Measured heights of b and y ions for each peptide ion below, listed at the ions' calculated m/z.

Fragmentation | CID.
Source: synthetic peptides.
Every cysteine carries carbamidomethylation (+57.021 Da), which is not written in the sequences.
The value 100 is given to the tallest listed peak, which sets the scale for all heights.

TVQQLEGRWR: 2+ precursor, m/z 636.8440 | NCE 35
201.1234 8 b2
329.1819 13 b3
352.1854 5 y5 2+
361.1983 40 y2
408.7274 7 y6 2+
457.2405 14 b4
472.7567 10 y7 2+
517.2994 5 y3
536.7859 40 y8 2+
549.7881 3 b9 2+
570.3246 13 b5
574.3209 100 y4
586.3202 22 y9 2+
699.3672 8 b6
703.3634 14 y5
756.3887 9 b7
816.4475 9 y6
912.4897 34 b8
944.5061 7 y7
1072.5647 5 y8
1098.5691 25 b9

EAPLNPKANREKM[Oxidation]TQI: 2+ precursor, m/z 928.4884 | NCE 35
260.1605 1 y2
298.1397 1 b3
361.2082 1 y3
411.2238 2 b4
411.2294 2 b8 2+
468.2509 1 b9 2+
508.2436 6 y4
518.2662 1 y8 2+
525.2667 9 b5
546.3015 1 b10 2+
553.7848 1 y9 2+
610.8228 1 b11 2+
617.8323 2 y10 2+
622.3195 1 b6
636.3385 9 y5
666.3586 22 y11 2+
674.8702 9 b12 2+
723.3801 19 y12 2+
748.3879 7 b13 2+
750.4145 2 b7
765.3811 6 y6
779.9221 3 y13 2+
798.9117 12 b14 2+
828.4485 100 y14 2+
862.9410 69 b15 2+
863.9670 77 y15 2+
921.4822 8 y7
935.4945 1 b9
1035.5251 15 y8
1091.5956 8 b10
1106.5623 21 y9
1220.6382 16 b11
1234.6572 4 y10
1331.7100 83 y11
1348.7332 18 b12
1445.7529 8 y12
1495.7686 3 b13
1558.8370 2 y13
1596.8163 1 b14
1655.8898 1 y14

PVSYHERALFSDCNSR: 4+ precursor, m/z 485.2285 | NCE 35
175.1190 2 y1
197.1284 2 b2
262.1510 13 y2
268.6159 10 y4 2+
284.1605 1 b3
292.6450 4 b5 2+
314.1594 1 b8 3+
326.1294 8 y5 2+
351.8541 7 b9 3+
357.1663 5 b6 2+
369.6454 6 y6 2+
376.1939 31 y3
400.8769 22 b10 3+
409.1963 1 y10 3+
429.8875 27 b11 3+
435.2169 2 b7 2+
443.1796 3 y7 2+
447.2238 1 b4
452.2104 3 y11 3+
468.2299 100 b12 3+
470.7354 5 b8 2+
499.7216 1 y8 2+
521.5734 17 b13 3+
527.2775 10 b9 2+
536.2245 28 y4
552.2512 1 y13 3+
559.5877 7 b14 3+
581.2619 9 y14 3+
584.2827 2 b5
588.5984 1 b15 3+
600.8116 31 b10 2+
613.2908 1 y10 2+
614.2847 8 y15 3+
644.3276 18 b11 2+
651.2515 10 y5
677.8121 3 y11 2+
701.8411 28 b12 2+
713.3253 1 b6
738.2835 4 y6
746.3415 1 y12 2+
781.8564 4 b13 2+
838.8779 1 b14 2+
869.4265 1 b7
871.3892 2 y14 2+
885.3519 1 y7
940.4636 1 b8
998.4360 1 y8
1053.5476 1 b9
1200.6160 1 b10

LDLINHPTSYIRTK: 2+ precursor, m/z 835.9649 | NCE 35
248.1605 1 y2
342.2024 5 b3
402.2242 1 b7 2+
404.2616 4 y3
455.2864 2 b4
483.2744 1 y8 2+
496.2640 1 b9 2+
517.3456 4 y4
551.8038 5 y9 2+
569.3293 4 b5
608.8253 12 y10 2+
634.3377 1 b11 2+
665.3673 4 y11 2+
680.4090 5 y5
706.3882 37 b6
712.3882 15 b12 2+
721.9094 83 y12 2+
762.9121 8 b13 2+
767.4410 6 y6
779.4229 3 y13 2+
803.4410 17 b7
868.4887 4 y7
904.4887 3 b8
965.5414 100 y8
991.5208 1 b9
1102.6003 22 y9
1154.5841 2 b10
1216.6433 20 y10
1267.6681 4 b11
1329.7274 1 y11
1423.7692 1 b12
1442.8114 1 y12
1524.8169 1 b13

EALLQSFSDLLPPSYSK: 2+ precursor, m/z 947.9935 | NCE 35
314.1711 1 b3
397.2082 1 y3
427.2551 1 b4
452.7606 1 y8 2+
484.2402 1 y4
510.2740 1 y9 2+
555.3137 1 b5
581.2930 2 y5
627.3243 1 y11 2+
642.3457 1 b6
678.3457 100 y6
734.8696 1 y13 2+
789.4141 1 b7
791.4116 7 y14 2+
791.4298 7 y7
876.4462 1 b8
883.4722 1 y16 2+
904.5139 2 y8
991.4731 1 b9
1019.5408 2 y9
1104.5571 7 b10
1106.5729 5 y10
1217.6412 42 b11
1253.6412 2 y11
1314.6940 1 b12
1340.6732 5 y12
1411.7467 1 b13
1468.7318 2 y13
1498.7788 1 b14
1581.8159 1 y14
1661.8422 1 b15
1694.9000 1 y15
1748.8741 1 b16
1765.9371 1 y16

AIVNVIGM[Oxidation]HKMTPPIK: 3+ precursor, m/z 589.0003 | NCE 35
179.1284 1 y3 2+
185.1284 4 b2
260.1969 1 y2
278.1787 1 y5 2+
284.1969 3 b3
357.2496 1 y3
398.2398 4 b4
407.7464 2 y7 2+
454.3024 9 y4
476.2577 3 b9 2+
476.2758 3 y8 2+
497.3082 8 b5
540.3051 2 b10 2+
549.7936 3 y9 2+
555.3501 2 y5
578.3043 21 y10 2+
610.3923 2 b6
634.8463 33 y11 2+
656.3492 1 b12 2+
667.4138 1 b7
684.3806 21 y12 2+
686.3906 4 y6
741.4020 69 y13 2+
790.9362 100 y14 2+
809.9440 10 b15 2+
814.4492 3 b8
814.4855 3 y7
847.4782 1 y15 2+
951.5081 1 b9
951.5444 1 y8
1079.6030 1 b10
1155.6013 1 y10
1210.6436 1 b11
1268.6853 1 y11
1311.6912 1 b12

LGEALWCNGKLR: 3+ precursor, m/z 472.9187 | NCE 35
171.1128 9 b2
175.1190 2 y1
208.6526 1 y3 2+
237.1634 1 y4 2+
288.2030 1 y2
294.1848 1 y5 2+
300.1554 8 b3
371.1925 9 b4
374.2001 14 y6 2+
416.2980 3 y3
467.2398 34 y7 2+
473.3195 1 y4
484.2766 4 b5
523.7819 28 y8 2+
559.3004 55 y9 2+
587.3624 4 y5
623.8217 70 y10 2+
652.3324 100 y11 2+
670.3559 2 b6
747.3930 2 y6
830.3865 1 b7
933.4724 1 y7
944.4294 1 b8
1001.4509 1 b9
1046.5564 1 y8
1129.5459 1 b10